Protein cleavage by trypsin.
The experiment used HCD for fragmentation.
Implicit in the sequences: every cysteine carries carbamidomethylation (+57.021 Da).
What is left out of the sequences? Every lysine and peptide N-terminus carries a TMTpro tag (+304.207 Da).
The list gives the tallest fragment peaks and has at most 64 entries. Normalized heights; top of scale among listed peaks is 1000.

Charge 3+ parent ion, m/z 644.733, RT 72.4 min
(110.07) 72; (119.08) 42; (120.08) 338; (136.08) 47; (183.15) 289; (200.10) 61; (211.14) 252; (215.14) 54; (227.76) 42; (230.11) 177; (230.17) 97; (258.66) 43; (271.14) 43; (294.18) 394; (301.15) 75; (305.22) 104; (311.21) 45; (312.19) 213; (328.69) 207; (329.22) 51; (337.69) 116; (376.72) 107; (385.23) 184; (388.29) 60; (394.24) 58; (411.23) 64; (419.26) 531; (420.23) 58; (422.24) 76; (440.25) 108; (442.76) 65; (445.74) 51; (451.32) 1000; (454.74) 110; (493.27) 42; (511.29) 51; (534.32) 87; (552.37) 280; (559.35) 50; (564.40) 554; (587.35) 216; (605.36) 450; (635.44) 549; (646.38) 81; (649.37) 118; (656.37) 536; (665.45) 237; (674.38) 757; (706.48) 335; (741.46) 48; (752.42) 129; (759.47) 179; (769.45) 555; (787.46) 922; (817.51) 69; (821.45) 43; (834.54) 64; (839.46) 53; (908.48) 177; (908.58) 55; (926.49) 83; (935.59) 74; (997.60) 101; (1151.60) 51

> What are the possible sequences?
  NPASLPLTQAALK | 99%

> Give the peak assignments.
451.32: y1
564.40: y2
635.44: y3
706.48: y4
834.54: y5
935.59: y6
419.26: b1
587.35: b3
674.38: b4
787.46: b5
997.60: b7
817.51: y5-NH3
656.37: b4-H2O
769.45: b5-H2O
559.35: a3
646.38: a4
759.47: a5
183.15: LP-CO internal
200.10: QA internal
211.14: LP internal
215.14: LT internal
230.11: TQ internal
271.14: QAA internal
294.18: PLT-H2O internal
301.15: TQA internal
312.19: PLT internal
440.25: PLTQ internal
511.29: PLTQA internal
305.22: intact tag
Likely interfering peptide: ASAAFSSVGSVITK, charge 3, m/z 645.05; its peaks: b3 534.32, y2 552.37, b4 605.36, y3 665.45, b5 752.42, b6 839.46, y6 908.58, b7 926.49